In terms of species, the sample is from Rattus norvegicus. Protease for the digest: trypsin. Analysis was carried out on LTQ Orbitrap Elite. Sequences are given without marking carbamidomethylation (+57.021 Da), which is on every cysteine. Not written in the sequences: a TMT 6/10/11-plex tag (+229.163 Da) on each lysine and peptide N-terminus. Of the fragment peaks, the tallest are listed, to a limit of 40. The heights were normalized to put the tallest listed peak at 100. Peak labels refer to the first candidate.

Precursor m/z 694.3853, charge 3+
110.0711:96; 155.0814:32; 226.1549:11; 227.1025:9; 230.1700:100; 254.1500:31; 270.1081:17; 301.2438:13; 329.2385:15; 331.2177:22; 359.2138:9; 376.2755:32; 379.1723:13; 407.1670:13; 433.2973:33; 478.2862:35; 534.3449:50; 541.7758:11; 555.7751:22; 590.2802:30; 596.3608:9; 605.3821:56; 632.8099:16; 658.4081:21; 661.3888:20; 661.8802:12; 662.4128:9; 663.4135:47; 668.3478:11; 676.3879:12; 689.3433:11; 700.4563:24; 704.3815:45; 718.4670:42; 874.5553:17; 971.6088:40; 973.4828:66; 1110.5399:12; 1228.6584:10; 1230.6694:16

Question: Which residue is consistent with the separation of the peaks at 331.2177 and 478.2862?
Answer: Spacing 147.0685 -> phenylalanine (F), residue mass 147.0684.

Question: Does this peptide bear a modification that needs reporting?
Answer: No, there is none to report.

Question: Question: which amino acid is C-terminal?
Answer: Lysine (K).

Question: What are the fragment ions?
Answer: y1 = 376.28 | y2 = 433.30 | y3 = 534.34 | y4 = 605.38 | y5 = 718.47 | y7 = 874.56 | y8 = 971.61 | b1 = 331.22 | b2 = 478.29 | b4 = 704.38 | b7 = 973.48 | b8 = 1110.54 | b8++ = 555.78 | b10++ = 632.81 | y5-H2O = 700.46 | a4 = 676.39 | internal PG = 155.08 | internal PE = 227.10 | internal PGV = 254.15 | internal PGD = 270.11 | internal PGDH = 407.17 | imm H = 110.07 | whole tag = 230.17

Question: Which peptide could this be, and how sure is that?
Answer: TFPEPGDHPGVLATGK
How sure: near certain
Next best: none

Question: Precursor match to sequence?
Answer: A theoretical m/z of 694.3859 puts the error at -0.9 ppm.

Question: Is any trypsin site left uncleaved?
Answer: No.

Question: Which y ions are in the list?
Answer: y1, y2, y3, y4, y5, y7 and y8.

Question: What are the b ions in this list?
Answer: b1, b2, b4, b7, b8 and b10.